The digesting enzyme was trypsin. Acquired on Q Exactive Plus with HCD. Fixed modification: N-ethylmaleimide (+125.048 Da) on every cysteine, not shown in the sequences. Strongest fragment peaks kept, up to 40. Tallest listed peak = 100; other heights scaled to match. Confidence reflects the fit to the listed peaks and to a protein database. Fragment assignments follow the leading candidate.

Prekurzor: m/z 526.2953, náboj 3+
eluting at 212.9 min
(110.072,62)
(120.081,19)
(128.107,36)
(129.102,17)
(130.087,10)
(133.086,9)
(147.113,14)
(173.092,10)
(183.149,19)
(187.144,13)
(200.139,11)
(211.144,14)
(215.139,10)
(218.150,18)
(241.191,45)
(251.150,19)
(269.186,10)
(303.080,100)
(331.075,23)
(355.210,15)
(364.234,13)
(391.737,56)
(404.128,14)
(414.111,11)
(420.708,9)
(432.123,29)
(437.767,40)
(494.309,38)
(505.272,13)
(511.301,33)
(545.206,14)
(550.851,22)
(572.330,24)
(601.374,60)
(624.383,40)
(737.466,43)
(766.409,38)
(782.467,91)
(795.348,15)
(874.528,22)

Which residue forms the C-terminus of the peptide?
Lysine (K)

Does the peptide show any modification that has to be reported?
No, nothing to report.

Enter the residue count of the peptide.
Peptide length = 13 residues.

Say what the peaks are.
y1 +K (147.11) | y2 +A (218.15) | y3 +H (355.21) | y5 +GV (511.30) | y6 +L (624.38) | y7 +L (737.47) | y8 +H (874.53) | y8 2+ (437.77) | y9 2+ +L (494.31) | y10 2+ +L (550.85) | y11 2+ +T (601.37) | b6 2+ (420.71) | y1-H2O (129.10) | y1-NH3 (130.09) | y2-H2O (200.14) | internal-TL-CO (187.14) | internal-TL (215.14) | internal-LH (251.15) | internal-LLH (364.23) | imm H (110.07) | imm F (120.08)

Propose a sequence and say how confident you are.
CFTLLHLLGVHAK
ID confidence: very strong
Alternatives: none

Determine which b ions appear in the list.
b6.

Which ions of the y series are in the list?
y1, y2, y3, y5, y6, y7, y8, y9, y10 and y11.

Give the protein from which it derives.
Telo2 interacting protein 1 (Tti1, Q9VH80), residues 933 to 945; the same sequence is also encoded elsewhere (other genes: 1).

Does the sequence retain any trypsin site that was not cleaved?
None were missed.